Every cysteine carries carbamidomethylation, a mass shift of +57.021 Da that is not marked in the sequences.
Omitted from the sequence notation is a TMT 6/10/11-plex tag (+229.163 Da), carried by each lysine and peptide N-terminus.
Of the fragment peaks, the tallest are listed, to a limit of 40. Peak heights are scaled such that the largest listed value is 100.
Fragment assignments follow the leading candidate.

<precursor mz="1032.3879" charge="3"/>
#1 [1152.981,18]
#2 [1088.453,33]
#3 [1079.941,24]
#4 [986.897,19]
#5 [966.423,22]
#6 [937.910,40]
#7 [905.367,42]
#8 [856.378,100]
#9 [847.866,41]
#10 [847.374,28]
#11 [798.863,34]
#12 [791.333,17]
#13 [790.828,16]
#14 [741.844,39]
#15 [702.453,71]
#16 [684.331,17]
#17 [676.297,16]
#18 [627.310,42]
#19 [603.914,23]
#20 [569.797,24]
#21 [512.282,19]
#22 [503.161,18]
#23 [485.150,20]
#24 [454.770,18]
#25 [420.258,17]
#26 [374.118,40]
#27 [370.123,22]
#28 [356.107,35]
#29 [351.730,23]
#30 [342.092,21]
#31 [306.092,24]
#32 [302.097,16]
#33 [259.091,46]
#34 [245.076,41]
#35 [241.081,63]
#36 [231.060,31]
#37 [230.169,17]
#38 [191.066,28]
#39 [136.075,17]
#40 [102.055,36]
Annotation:
191.07 → y2
306.09 → y3
702.45 → b2
351.73 → b2²⁺
420.26 → b3²⁺
676.30 → b7²⁺
790.83 → b9²⁺
905.37 → b11²⁺
986.90 → b12²⁺
454.77 → b4-H3PO4²⁺
512.28 → b5-H3PO4²⁺
569.80 → b6-H3PO4²⁺
627.31 → b7-H3PO4²⁺
684.33 → b8-H3PO4²⁺
741.84 → b9-H3PO4²⁺
798.86 → b10-H3PO4²⁺
856.38 → b11-H3PO4²⁺
937.91 → b12-H3PO4²⁺
966.42 → b13-H3PO4²⁺
1088.45 → b15-H3PO4²⁺
1152.98 → b16-H3PO4²⁺
231.06 → internal-DD
241.08 → internal-EE-H2O
245.08 → internal-ED
259.09 → internal-EE
302.10 → internal-GED
356.11 → internal-EDE-H2O
374.12 → internal-EDE
503.16 → internal-EDEE
102.06 → immonium E
136.08 → immonium Y
230.17 → whole tag
791.33 → b9²⁺+i
Candidate peptides:
1. KDHS[Phospho]DDDNDNDYGEDEEEEDDG: 99%
Formula: C113[13C]8H174N29[15N]2O62P
Calculated monoisotopic mass: 3094.1362 Da
Error: +1.8 ppm
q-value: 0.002
Organism: Danio rerio
Specificity: one end was not made by the enzyme

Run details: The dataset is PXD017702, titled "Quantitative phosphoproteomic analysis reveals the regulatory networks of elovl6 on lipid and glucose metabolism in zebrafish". The sample was prepared from Danio rerio. Experimental condition: material: liver; extract: IMAC phosphopeptide enrichment; tmt mix: wild type and elovl6 knockout livers. Peptides were generated by digestion with trypsin. Measured on Q Exactive Plus (HCD).